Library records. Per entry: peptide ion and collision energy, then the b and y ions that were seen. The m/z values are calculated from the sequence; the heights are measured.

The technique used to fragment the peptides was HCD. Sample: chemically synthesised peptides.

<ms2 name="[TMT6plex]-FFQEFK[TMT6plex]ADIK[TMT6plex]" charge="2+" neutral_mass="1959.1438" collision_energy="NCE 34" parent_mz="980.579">
<mz_array>376.276 377.239 489.360 516.845 524.307 590.379 604.387 643.371 652.366 654.900 675.424 678.889 718.929 736.403 781.408 792.464 792.945 928.477 1032.682 1179.750 1285.734 1308.793 1356.772 1436.851 1471.799 1583.920 1584.883</mz_array>
<intensity_array>410 250 999 40 180 130 120 50 150 30 160 50 40 519 200 180 180 60 100 120 80 60 50 30 260 50 70</intensity_array>
<assignment>"y1" "b1" "y2" "y5++" "b2" "y6++" "y3" "b6++" "b3" "y7++" "y4" "b7++" "y8++" "b8++" "b4" "y9++" "b9++" "b5" "y5" "y6" "b6" "y7" "b7" "y8" "b8" "y9" "b9"</assignment>
</ms2>

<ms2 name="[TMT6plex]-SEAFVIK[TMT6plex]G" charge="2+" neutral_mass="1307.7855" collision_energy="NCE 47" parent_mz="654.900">
<mz_array>317.202 433.297 446.245 517.282 546.381 645.450 664.350 763.419 792.518 863.555 876.503</mz_array>
<intensity_array>300 360 749 919 250 80 999 390 30 30 70</intensity_array>
<assignment>"b1" "y2" "b2" "b3" "y3" "y4" "b4" "b5" "y5" "y6" "b6"</assignment>
</ms2>

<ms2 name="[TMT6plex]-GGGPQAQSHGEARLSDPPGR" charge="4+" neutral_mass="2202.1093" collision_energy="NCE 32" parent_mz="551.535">
<mz_array>175.119 329.193 401.235 426.246 431.222 460.232 484.767 488.250 502.918 525.270 526.597 549.289 553.781 554.955 577.799 593.297 618.302 625.648 626.346 646.329 677.006 689.845 697.383 753.874 789.393 825.442 912.474</mz_array>
<intensity_array>20 10 220 999 80 60 60 20 20 20 50 10 20 10 110 909 60 20 140 90 20 130 90 60 60 40 30</intensity_array>
<assignment>"y1" "y3" "b3" "y4" "y12+++" "y13+++" "y9++" "b13+++" "y14+++" "b9++" "y15+++" "y10++" "b10++" "b15+++" "y11++" "b16+++" "b11++" "b17+++" "b5" "y12++" "b19+++" "y13++" "b6" "y14++" "y15++" "b7" "b8"</assignment>
</ms2>

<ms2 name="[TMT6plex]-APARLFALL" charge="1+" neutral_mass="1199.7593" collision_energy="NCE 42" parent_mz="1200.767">
<mz_array>301.207 398.260 469.297 625.398 732.477 738.482 885.551 900.567 956.588 1069.672</mz_array>
<intensity_array>999 120 140 170 20 10 30 50 30 20</intensity_array>
<assignment>"b1" "b2" "b3" "b4" "y6" "b5" "b6" "y8" "b7" "b8"</assignment>
</ms2>

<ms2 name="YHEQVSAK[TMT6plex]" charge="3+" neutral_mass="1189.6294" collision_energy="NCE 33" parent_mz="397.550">
<mz_array>224.160 267.676 279.619 301.130 372.669 376.276 430.172 447.313 534.345 558.231 657.299</mz_array>
<intensity_array>20 10 30 500 50 999 330 949 769 480 100</intensity_array>
<assignment>"y2++" "y3++" "b4++" "b2" "b6++" "y1" "b3" "y2" "y3" "b4" "b5"</assignment>
</ms2>

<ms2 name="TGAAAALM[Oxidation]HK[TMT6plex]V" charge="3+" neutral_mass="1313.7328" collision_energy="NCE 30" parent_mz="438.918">
<mz_array>118.086 159.076 230.114 301.151 306.705 380.223 436.765 472.283 475.344 507.802 543.321 578.839 607.350 612.403 759.438 872.523 943.560</mz_array>
<intensity_array>20 999 450 50 210 220 250 350 400 629 619 400 350 659 220 60 40</intensity_array>
<assignment>"y1" "b2" "b3" "b4" "y3++" "y4++" "y5++" "y6++" "y2" "y7++" "y8++" "y9++" "y10++" "y3" "y4" "y5" "y6"</assignment>
</ms2>

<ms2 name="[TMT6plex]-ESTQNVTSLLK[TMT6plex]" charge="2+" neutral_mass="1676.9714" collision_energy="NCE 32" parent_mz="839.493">
<mz_array>359.213 376.276 446.245 489.360 547.292 602.444 675.351 689.476 789.394 790.524 888.462 889.592 989.510 1003.635 1076.542 1131.693 1189.626 1232.741 1302.710 1319.773</mz_array>
<intensity_array>559 999 280 460 230 200 260 280 450 410 270 90 130 120 130 60 120 50 120 100</intensity_array>
<assignment>"b1" "y1" "b2" "y2" "b3" "y3" "b4" "y4" "b5" "y5" "b6" "y6" "b7" "y7" "b8" "y8" "b9" "y9" "b10" "y10"</assignment>
</ms2>

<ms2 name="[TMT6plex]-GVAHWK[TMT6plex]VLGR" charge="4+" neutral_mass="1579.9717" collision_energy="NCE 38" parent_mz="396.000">
<mz_array>175.119 232.140 287.192 297.682 345.224 375.568 379.903 386.260 390.721 401.279 412.925 444.293 457.297 494.319 562.848 594.356 598.367</mz_array>
<intensity_array>180 79 213 90 135 45 45 864 34 517 11 180 999 730 56 157 22</intensity_array>
<assignment>"y1" "y2" "b1" "b4++" "y3" "y7+++" "b6+++" "b2" "b5++" "y5++" "b7+++" "y4" "b3" "y6++" "y7++" "b4" "y8++"</assignment>
</ms2>

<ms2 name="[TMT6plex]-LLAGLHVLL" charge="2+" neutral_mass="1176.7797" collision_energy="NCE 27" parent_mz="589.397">
<mz_array>245.186 344.254 417.774 418.274 467.308 481.313 523.850 584.397 697.481 834.540 835.540</mz_array>
<intensity_array>10 10 909 270 999 20 559 10 120 40 10</intensity_array>
<assignment>"y2" "y3" "b6++" "y8++" "b7++" "y4" "b8++" "b4" "b5" "b6" "y8"</assignment>
</ms2>

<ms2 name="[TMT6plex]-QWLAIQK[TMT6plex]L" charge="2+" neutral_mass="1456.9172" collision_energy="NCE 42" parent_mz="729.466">
<mz_array>358.229 401.273 489.360 544.308 617.418 657.392 663.919 728.429 730.502 801.540 841.513 914.624 969.572 1100.703</mz_array>
<intensity_array>999 60 260 549 360 490 40 549 270 300 170 120 100 90</intensity_array>
<assignment>"b1" "y5++" "y2" "b2" "y3" "b3" "b7++" "b4" "y4" "y5" "b5" "y6" "b6" "y7"</assignment>
</ms2>

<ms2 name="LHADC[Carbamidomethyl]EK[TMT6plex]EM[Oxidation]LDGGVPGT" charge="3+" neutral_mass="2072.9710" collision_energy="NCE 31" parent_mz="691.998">
<mz_array>120.066 177.087 251.150 274.140 322.187 437.214 542.276 606.798 680.315 726.288 736.857 794.371 819.389 822.882 851.392 900.927 1083.545 1212.588</mz_array>
<intensity_array>20 20 200 999 60 40 20 30 70 20 70 120 170 50 569 579 10 20</intensity_array>
<assignment>"y1" "y2" "b2" "y3" "b3" "b4" "b7++" "b8++" "b9++" "b6" "b10++" "b11++" "y13++" "b12++" "b13++" "b14++" "b7" "b8"</assignment>
</ms2>

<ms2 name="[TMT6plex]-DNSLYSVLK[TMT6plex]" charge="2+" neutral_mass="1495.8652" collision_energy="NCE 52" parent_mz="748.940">
<mz_array>345.197 376.276 459.240 489.360 546.272 588.428 659.356 675.460 822.419 838.524 909.452</mz_array>
<intensity_array>809 450 569 230 999 50 470 60 190 20 110</intensity_array>
<assignment>"b1" "y1" "b2" "y2" "b3" "y3" "b4" "y4" "b5" "y5" "b6"</assignment>
</ms2>